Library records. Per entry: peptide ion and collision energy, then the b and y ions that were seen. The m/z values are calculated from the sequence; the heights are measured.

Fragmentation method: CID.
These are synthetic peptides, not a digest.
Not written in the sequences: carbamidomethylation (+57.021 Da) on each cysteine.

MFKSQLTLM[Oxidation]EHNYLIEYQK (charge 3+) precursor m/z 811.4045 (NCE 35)
- 793.4454 (100) "y6"
- 1013.5012 (79) "y16 2+"
- 680.3614 (29) "y5"
- 1077.5486 (25) "y17 2+"
- 905.9558 (23) "y14 2+"
- 738.8524 (22) "b12 2+"
- 849.4138 (17) "y13 2+"
- 997.9894 (14) "b16 2+"
- 567.2773 (13) "y4"
- 681.8309 (13) "b11 2+"
- 742.3480 (13) "y11 2+"
- 622.3018 (12) "b5"
- 1079.5210 (10) "b17 2+"
- 1151.0829 (10) "y18 2+"
- 933.4681 (9) "b15 2+"
- 956.5088 (9) "y7"
- 735.3858 (8) "b6"
- 949.5176 (8) "b8"
- 438.2347 (6) "y3"
- 604.3090 (6) "y9 2+"
- 668.8303 (6) "y10 2+"
- 820.3840 (6) "b13 2+"
- 876.9260 (6) "b14 2+"
- 1070.5516 (6) "y8"
- 836.4335 (5) "b7"
- 1096.5530 (5) "b9"
- 1143.5503 (5) "b18 2+"
- 494.2432 (4) "b4"
- 535.7795 (4) "y8 2+"
- 969.9851 (4) "y15 2+"
- 1207.6106 (4) "y9"
- 1336.6532 (4) "y10"
- 275.1714 (3) "y2"
- 279.1162 (3) "b2"
- 407.2112 (3) "b3"
- 613.3014 (3) "b10 2+"
- 1225.5956 (3) "b10"
- 1362.6544 (3) "b11"
- 548.7801 (1) "b9 2+"
- 1476.6974 (1) "b12"

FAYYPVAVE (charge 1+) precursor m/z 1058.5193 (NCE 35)
- 911.4662 (100) "b8"
- 812.3978 (43) "b7"
- 514.2871 (39) "y5"
- 677.3505 (15) "y6"
- 741.3607 (15) "b6"
- 840.4138 (14) "y7"
- 545.2394 (3) "b4"
- 642.2922 (3) "b5"
- 382.1761 (2) "b3"
- 318.1660 (1) "y3"

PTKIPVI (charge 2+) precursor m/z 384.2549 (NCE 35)
- 318.7076 (100) "b6 2+"
- 636.4079 (24) "b6"
- 328.2231 (13) "y3"
- 670.4498 (10) "y6"
- 132.1019 (9) "y1"
- 327.2027 (9) "b3"
- 440.2867 (9) "b4"
- 569.4021 (9) "y5"
- 199.1077 (4) "b2"
- 441.3072 (4) "y4"
- 231.1703 (2) "y2"
- 269.1734 (2) "b5 2+"
- 537.3395 (2) "b5"

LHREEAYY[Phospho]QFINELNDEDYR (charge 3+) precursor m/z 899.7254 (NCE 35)
- 765.8425 (100) "b11 2+"
- 709.3005 (84) "b10 2+"
- 1167.4912 (77) "y9"
- 943.9273 (68) "b14 2+"
- 811.3217 (56) "y6"
- 887.3853 (53) "b13 2+"
- 1180.4969 (49) "b18 2+"
- 924.4058 (47) "y7"
- 822.8640 (43) "b12 2+"
- 635.7662 (36) "b9 2+"
- 1000.9487 (34) "b15 2+"
- 697.2787 (26) "y5"
- 1058.4622 (25) "b16 2+"
- 1053.4484 (21) "y8"
- 338.1823 (19) "y2"
- 1122.9835 (19) "b17 2+"
- 1280.5753 (18) "y10"
- 582.2518 (11) "y4"
- 1262.0287 (11) "b19 2+"
- 736.3737 (9) "b6"
- 1142.4667 (9) "b8"
- 1270.5253 (9) "b9"
- 1417.5936 (9) "b10"
- 1530.6777 (9) "b11"
- 778.3548 (8) "y12 2+"
- 571.7369 (7) "b8 2+"
- 1427.6438 (7) "y11"
- 453.2092 (6) "y3"
- 584.2493 (6) "y9 2+"
- 665.3365 (6) "b5"
- 714.3255 (5) "y11 2+"
- 981.4013 (5) "y14 2+"
- 1224.0131 (3) "y18 2+"
- 407.2514 (2) "b3"
- 450.2221 (2) "b7 2+"
- 536.2939 (2) "b4"
- 640.7913 (2) "y10 2+"
- 1016.9199 (2) "y15 2+"
- 1081.4412 (2) "y16 2+"
- 1145.9624 (1) "y17 2+"
- 1555.7023 (1) "y12"

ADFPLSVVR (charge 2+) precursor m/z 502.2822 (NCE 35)
- 409.2502 (100) "y7 2+"
- 670.4246 (99) "y6"
- 334.1397 (27) "b3"
- 335.7159 (22) "y6 2+"
- 460.2878 (13) "y4"
- 573.3719 (13) "y5"
- 817.4930 (12) "y7"
- 631.3086 (10) "b6"
- 274.1874 (9) "y2"
- 373.2558 (7) "y3"
- 466.7636 (6) "y8 2+"
- 544.2766 (5) "b5"
- 175.1190 (4) "y1"
- 431.1925 (4) "b4"
- 730.3770 (4) "b7"
- 829.4454 (4) "b8"
- 187.0713 (3) "b2"

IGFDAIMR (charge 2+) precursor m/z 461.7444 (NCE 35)
- 752.3760 (100) "y6"
- 809.3975 (94) "y7"
- 605.3076 (70) "y5"
- 376.6916 (48) "y6 2+"
- 490.2806 (45) "y4"
- 419.2435 (35) "y3"
- 433.2082 (27) "b4"
- 306.1594 (25) "y2"
- 171.1128 (21) "b2"
- 504.2453 (13) "b5"
- 318.1812 (12) "b3"
- 617.3293 (9) "b6"
- 175.1190 (7) "y1"
- 748.3698 (7) "b7"
- 405.2024 (2) "y7 2+"

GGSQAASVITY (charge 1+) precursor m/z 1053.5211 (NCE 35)
- 771.3995 (100) "b9"
- 872.4472 (93) "b10"
- 658.3155 (57) "b8"
- 472.2150 (15) "b6"
- 559.2471 (8) "b7"
- 396.2129 (5) "y3"
- 401.1779 (5) "b5"
- 653.3505 (5) "y6"
- 724.3876 (5) "y7"
- 582.3134 (4) "y5"
- 495.2813 (1) "y4"
- 852.4462 (1) "y8"

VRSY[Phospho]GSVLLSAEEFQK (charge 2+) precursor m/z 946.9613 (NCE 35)
- 1055.5286 (100) "b9"
- 838.3941 (89) "y7"
- 1342.6403 (39) "b12"
- 1471.6829 (38) "b13"
- 1064.5623 (28) "y9"
- 551.2824 (27) "y4"
- 829.3604 (27) "b7"
- 751.3621 (24) "y6"
- 1618.7512 (21) "b14"
- 680.3250 (18) "y5"
- 422.2398 (17) "y3"
- 873.9086 (14) "b15 2+"
- 1637.7458 (13) "y14"
- 1746.8098 (13) "b15"
- 1142.5605 (12) "b10"
- 532.7848 (8) "y9 2+"
- 1213.5977 (8) "b11"
- 1307.6842 (8) "y12"
- 730.2920 (7) "b6"
- 1163.6306 (7) "y10"
- 736.3451 (5) "b13 2+"
- 819.3766 (5) "y14 2+"
- 643.2599 (4) "b5"
- 586.2385 (3) "b4"
- 775.8605 (3) "y13 2+"
- 1250.6627 (3) "y11"
- 275.1714 (2) "y2"
- 343.2088 (2) "b3"
- 528.2679 (2) "b9 2+"
- 571.7839 (2) "b10 2+"
- 654.3457 (2) "y12 2+"
- 809.8793 (2) "b14 2+"
- 897.4271 (2) "y15 2+"
- 951.4782 (2) "y8"
- 1550.7139 (2) "y13"
- 476.2427 (1) "y8 2+"
- 582.3190 (1) "y10 2+"

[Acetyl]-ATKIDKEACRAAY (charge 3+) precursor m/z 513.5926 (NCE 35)
- 598.7900 (100) "y10 2+"
- 679.3483 (50) "b12 2+"
- 662.8375 (38) "y11 2+"
- 713.3614 (38) "y12 2+"
- 711.3243 (35) "y6"
- 640.2872 (28) "y5"
- 484.7346 (23) "y8 2+"
- 542.2480 (21) "y9 2+"
- 456.2816 (20) "b4"
- 571.3086 (18) "b5"
- 699.4036 (17) "b6"
- 414.7267 (16) "b7 2+"
- 480.2565 (15) "y4"
- 840.3669 (15) "y7"
- 450.2453 (13) "b8 2+"
- 182.0812 (12) "y1"
- 643.8297 (9) "b11 2+"
- 608.3112 (8) "b10 2+"
- 215.1026 (3) "b2"
- 343.1976 (3) "b3"
- 356.1658 (3) "y6 2+"
- 530.2606 (3) "b9 2+"
- 228.6445 (2) "b4 2+"
- 350.2054 (2) "b6 2+"
- 968.4619 (2) "y8"
- 1083.4888 (2) "y9"
- 253.1183 (1) "y2"
- 286.1579 (1) "b5 2+"
- 324.1554 (1) "y3"
- 420.6871 (1) "y7 2+"
- 828.4462 (1) "b7"

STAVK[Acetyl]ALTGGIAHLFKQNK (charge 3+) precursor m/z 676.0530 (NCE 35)
- 834.4832 (100) "y15 2+"
- 749.4304 (80) "y14 2+"
- 664.3777 (74) "y5"
- 713.9119 (39) "y13 2+"
- 657.3699 (37) "y12 2+"
- 606.8460 (27) "y11 2+"
- 919.5359 (27) "y17 2+"
- 883.5016 (23) "b17 2+"
- 556.8192 (12) "b12 2+"
- 529.2980 (9) "b5"
- 600.3351 (9) "b6"
- 578.3353 (8) "y10 2+"
- 814.4669 (8) "b8"
- 359.1925 (6) "b4"
- 493.2825 (6) "y8 2+"
- 260.1241 (5) "b3"
- 871.4883 (5) "b9"
- 914.5207 (5) "y7"
- 928.5098 (5) "b10"
- 940.5231 (5) "b18 2+"
- 357.2133 (4) "b7 2+"
- 517.3093 (3) "y4"
- 549.8246 (3) "y9 2+"
- 625.3486 (3) "b13 2+"
- 777.4617 (3) "y6"
- 819.4723 (3) "b16 2+"
- 261.1557 (2) "y2"
- 300.6712 (2) "b6 2+"
- 332.6925 (2) "y5 2+"
- 389.2143 (2) "y3"
- 436.2478 (2) "b9 2+"
- 457.7640 (2) "y7 2+"
- 464.7585 (2) "b10 2+"
- 521.3006 (2) "b11 2+"
- 755.4248 (2) "b15 2+"
- 1041.5939 (2) "b11"
- 681.8906 (1) "b14 2+"
- 970.0598 (1) "y18 2+"

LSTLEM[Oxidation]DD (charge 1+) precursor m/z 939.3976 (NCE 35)
- 806.3600 (100) "b7"
- 739.2814 (76) "y6"
- 396.1071 (31) "y3"
- 525.1497 (31) "y4"
- 638.2338 (31) "y5"
- 691.3331 (29) "b6"
- 544.2977 (21) "b5"
- 826.3135 (10) "y7"
- 415.2551 (4) "b4"
- 302.1711 (2) "b3"